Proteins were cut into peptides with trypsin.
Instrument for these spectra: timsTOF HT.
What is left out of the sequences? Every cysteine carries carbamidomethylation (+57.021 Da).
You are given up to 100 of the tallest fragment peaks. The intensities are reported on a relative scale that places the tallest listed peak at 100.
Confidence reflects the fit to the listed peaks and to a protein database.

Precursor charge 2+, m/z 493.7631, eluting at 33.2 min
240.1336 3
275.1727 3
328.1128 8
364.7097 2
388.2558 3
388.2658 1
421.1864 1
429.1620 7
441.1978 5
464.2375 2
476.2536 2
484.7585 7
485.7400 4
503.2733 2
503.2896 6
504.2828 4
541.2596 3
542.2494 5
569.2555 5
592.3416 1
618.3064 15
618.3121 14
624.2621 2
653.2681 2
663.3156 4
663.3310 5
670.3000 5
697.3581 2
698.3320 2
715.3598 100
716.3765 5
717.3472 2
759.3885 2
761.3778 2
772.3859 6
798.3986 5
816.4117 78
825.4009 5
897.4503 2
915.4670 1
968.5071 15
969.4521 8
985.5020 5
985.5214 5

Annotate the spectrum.
| m/z | ion |
|---|---|
| 275.1727 | y2 +QK |
| 388.2558 | y3 +I |
| 503.2896 | y4 +D |
| 618.3121 | y5 +D |
| 715.3598 | y6 +P |
| 816.4117 | y7 +T |
| 915.4670 | y8 +V |
| 697.3581 | y6-H2O |
| 698.3320 | y6-NH3 |
| 798.3986 | y7-H2O |
| 484.7585 | precursor-H2O(2+) |
| 328.1128 | internal PDD |
| 429.1620 | internal TPDD |
| 441.1978 | internal PDDI |
| 569.2555 | internal PDDIQ |

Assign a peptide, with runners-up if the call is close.
* AVTPDDIQK (very strong, 99%)

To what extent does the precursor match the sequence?
Compared with the calculated m/z (493.7613), the error amounts to +3.7 ppm.